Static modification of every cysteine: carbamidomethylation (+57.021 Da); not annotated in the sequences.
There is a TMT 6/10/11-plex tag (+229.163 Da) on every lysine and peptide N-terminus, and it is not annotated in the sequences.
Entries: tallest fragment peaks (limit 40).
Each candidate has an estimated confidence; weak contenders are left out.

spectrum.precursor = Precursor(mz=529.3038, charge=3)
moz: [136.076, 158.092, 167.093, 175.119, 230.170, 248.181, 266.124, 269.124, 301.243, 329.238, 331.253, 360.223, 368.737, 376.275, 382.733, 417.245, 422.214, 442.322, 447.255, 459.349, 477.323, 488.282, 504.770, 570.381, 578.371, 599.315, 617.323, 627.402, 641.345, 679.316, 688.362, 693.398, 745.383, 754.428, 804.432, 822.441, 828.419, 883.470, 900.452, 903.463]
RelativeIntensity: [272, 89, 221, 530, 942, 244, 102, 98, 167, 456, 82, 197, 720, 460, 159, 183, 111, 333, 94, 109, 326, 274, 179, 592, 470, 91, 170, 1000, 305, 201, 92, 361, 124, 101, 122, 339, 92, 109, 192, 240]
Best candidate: VLQGHEDTTK
Certainty: 99%
Molecular formula: C63[13C]8H118N16[15N]2O22 | Intensity explained: 55% | Source protein: TBC1 domain family member 8 (TBC1D8, O95759) | Species: Homo sapiens
Annotation: whole tag 230.170, a1 301.243, b1 329.238, y1 376.275, b5^2+ 382.733, b2 442.322, b6^2+ 447.255, y2 477.323, b7^2+ 504.770, b3 570.381, y3 578.371, b4 627.402, y4 693.398, y5-H2O 804.432, y5 822.441

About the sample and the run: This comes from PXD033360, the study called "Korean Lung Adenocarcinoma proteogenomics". The sample under study is from Homo sapiens. Recorded for this sample: material: lung tissue; clinical group: never-smoker lung adenocarcinoma without EGFR or ALK alteration; extract: tryptic peptides, high-pH reversed-phase fraction, global proteome; fraction: 14. The protease used was trypsin. MS2 spectra: HCD, acquired on Q Exactive.